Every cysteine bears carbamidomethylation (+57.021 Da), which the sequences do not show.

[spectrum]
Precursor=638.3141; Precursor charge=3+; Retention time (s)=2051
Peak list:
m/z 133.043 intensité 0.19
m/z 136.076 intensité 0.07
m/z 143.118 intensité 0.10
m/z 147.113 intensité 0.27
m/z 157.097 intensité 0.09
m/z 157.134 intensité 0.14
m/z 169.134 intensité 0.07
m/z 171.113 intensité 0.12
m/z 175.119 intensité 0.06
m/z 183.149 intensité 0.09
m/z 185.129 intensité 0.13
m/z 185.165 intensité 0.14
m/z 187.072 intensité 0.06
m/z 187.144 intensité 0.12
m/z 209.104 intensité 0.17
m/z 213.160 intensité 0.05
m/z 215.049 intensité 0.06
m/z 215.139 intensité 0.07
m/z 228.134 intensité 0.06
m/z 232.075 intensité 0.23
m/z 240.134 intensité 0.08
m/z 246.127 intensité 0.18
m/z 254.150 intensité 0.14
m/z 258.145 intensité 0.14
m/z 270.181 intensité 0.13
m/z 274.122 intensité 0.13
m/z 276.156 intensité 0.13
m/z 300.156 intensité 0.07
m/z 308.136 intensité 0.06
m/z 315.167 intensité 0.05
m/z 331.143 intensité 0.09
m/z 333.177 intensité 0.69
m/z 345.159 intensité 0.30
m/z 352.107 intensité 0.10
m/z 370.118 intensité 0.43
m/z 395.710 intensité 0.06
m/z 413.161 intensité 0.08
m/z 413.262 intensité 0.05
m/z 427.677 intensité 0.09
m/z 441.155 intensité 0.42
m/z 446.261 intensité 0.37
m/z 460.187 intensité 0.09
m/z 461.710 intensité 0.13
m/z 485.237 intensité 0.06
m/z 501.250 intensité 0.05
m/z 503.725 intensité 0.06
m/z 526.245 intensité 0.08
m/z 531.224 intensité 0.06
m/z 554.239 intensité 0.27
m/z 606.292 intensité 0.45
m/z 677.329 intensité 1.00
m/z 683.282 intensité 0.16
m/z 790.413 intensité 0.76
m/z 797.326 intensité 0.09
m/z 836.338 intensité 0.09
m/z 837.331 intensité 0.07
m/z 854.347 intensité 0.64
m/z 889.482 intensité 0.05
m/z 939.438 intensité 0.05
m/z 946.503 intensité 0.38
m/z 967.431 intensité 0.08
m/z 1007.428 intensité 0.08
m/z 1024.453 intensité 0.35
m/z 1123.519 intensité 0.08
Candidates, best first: unassigned

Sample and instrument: The proteins were cleaved with trypsin. Note that the data were acquired on Q Exactive with HCD fragmentation.